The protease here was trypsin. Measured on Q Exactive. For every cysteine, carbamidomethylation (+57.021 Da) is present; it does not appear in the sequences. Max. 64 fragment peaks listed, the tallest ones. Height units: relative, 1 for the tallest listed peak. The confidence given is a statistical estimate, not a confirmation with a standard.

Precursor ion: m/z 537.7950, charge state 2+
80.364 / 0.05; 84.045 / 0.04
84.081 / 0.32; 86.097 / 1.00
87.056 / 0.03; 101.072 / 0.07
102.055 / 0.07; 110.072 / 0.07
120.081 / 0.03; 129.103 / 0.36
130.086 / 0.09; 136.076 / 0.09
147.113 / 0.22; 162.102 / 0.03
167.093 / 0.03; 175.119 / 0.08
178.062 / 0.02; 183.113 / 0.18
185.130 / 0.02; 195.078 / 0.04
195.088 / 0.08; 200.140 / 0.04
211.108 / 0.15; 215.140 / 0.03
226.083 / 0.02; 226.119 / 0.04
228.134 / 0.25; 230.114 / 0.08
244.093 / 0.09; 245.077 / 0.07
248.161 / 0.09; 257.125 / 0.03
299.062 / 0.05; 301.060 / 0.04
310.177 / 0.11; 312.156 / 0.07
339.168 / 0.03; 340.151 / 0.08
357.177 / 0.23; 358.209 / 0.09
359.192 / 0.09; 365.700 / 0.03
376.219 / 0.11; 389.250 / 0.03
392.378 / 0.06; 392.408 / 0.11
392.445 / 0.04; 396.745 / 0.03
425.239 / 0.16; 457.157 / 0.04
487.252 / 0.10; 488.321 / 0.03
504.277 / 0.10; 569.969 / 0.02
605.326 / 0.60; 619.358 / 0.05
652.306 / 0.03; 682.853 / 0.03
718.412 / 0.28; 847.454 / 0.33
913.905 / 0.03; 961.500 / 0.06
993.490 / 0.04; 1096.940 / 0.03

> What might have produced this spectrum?
LNEITQQTK (near certain, 99%)

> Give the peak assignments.
147.113	y1
248.161	y2
376.219	y3
504.277	y4
605.326	y5
718.412	y6
847.454	y7
961.500	y8
228.134	b2
357.177	b3
129.103	y1-H2O
130.086	y1-NH3
358.209	y3-H2O
359.192	y3-NH3
487.252	y4-NH3
211.108	b2-NH3
339.168	b3-H2O
340.151	b3-NH3
200.140	a2
215.140	int(IT)
226.083	int(NE-H2O)
230.114	int(TQ)
244.093	int(NE)
257.125	int(QQ)
84.045	imm. E-H2O
84.081	imm. K-NH3
86.097	imm. L/I
87.056	imm. N
101.072	imm. Q
102.055	imm. E

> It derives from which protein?
HAMP domain-containing protein (FUT82_10810, A0AAE6IUF8, Treponema phagedenis), residues 703 to 711 (not unique: other genes encoding it, 1).